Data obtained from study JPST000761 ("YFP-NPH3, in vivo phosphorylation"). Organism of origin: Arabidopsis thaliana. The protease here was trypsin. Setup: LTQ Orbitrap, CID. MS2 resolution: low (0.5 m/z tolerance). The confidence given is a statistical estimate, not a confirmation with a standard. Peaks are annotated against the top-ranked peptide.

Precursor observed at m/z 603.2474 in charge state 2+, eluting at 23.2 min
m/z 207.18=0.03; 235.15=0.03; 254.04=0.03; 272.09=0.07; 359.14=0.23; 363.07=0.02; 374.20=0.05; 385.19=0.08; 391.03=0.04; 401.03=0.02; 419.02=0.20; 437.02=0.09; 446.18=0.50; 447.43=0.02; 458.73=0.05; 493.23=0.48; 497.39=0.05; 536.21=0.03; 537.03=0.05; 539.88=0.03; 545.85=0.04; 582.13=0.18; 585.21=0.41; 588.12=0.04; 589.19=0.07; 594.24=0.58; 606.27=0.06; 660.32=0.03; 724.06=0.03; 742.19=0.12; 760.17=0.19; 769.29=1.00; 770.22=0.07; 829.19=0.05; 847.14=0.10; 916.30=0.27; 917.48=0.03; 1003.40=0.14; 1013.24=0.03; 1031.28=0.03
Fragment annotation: 359.14 [y_3], 446.18 [y_4], 606.27 [y_5], 769.29 [y_6], 385.19 [y_6 2+], 916.30 [y_7], 458.73 [y_7 2+], 1003.40 [y_8], 545.85 [y_9 2+], 437.02 [b_4], 760.17 [b_6], 847.14 [b_7], 1031.28 [b_9], 588.12 [y_5-H2O], 589.19 [y_5-NH3], 493.23 [y_8-H2O 2+], 272.09 [b_3-H2O], 419.02 [b_4-H2O], 582.13 [b_5-H2O], 742.19 [b_6-H2O], 829.19 [b_7-H2O], 1013.24 [b_9-H2O], 594.24 [p-H2O 2+], 770.22 [y_6 M+1], 917.48 [y_7 M+1]
Possible peptides:
1. DSSFYC[Carbamidomethyl]SPSR 0.99
Modifications: carbamidomethylation on C6; Molecular formula: C50H72N14O19S; Matched intensity: 84%; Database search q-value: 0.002; Observed mass: 1204.480 Da